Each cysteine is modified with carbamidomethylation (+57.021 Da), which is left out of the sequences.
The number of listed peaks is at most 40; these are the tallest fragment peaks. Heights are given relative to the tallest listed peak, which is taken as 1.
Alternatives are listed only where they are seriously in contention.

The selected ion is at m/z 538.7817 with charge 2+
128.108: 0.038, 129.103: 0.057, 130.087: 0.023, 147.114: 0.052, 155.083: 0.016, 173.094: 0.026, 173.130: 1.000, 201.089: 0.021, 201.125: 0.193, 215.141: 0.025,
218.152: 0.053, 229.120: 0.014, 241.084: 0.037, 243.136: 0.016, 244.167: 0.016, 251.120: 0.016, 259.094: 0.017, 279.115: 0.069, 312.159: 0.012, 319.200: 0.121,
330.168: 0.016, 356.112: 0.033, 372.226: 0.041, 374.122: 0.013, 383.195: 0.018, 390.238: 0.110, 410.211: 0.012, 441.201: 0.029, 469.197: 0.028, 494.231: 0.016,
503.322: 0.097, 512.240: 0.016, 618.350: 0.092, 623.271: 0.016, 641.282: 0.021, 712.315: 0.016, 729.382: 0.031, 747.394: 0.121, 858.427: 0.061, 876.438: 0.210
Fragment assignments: y(1) = 147.114, y(2) = 218.152, y(3) = 319.200, y(4) = 390.238, y(5) = 503.322, y(6) = 618.350, y(7) = 747.394, y(8) = 876.438, b(2) = 201.125, b(3) = 330.168, y(1)-H2O = 129.103, y(1)-NH3 = 130.087, y(4)-H2O = 372.226, y(7)-H2O = 729.382, y(8)-H2O = 858.427, b(3)-H2O = 312.159, b(4)-H2O = 441.201, a(2) = 173.130, int(AT-H2O) = 155.083, int(AT) = 173.094, int(LE-CO) = 215.141, int(N(deam)L) = 229.120, int(EE-H2O) = 241.084, int(LE) = 243.136, int(EE) = 259.094, int(EEN(deam)-H2O) = 356.112, int(EEN(deam)) = 374.122
Ranking:
- SLEEN(deam)LATAK, probability 0.99
Elemental formula: C45H77N11O19 | Calculated monoisotopic mass: 1075.5397 Da | Share of listed intensity explained: 89% | Bond coverage: 8 of 9 | Protein's organism: Homo sapiens

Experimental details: The sample material stems from Homo sapiens. Proteins were cut into peptides with trypsin. The peptide ions were fragmented by HCD.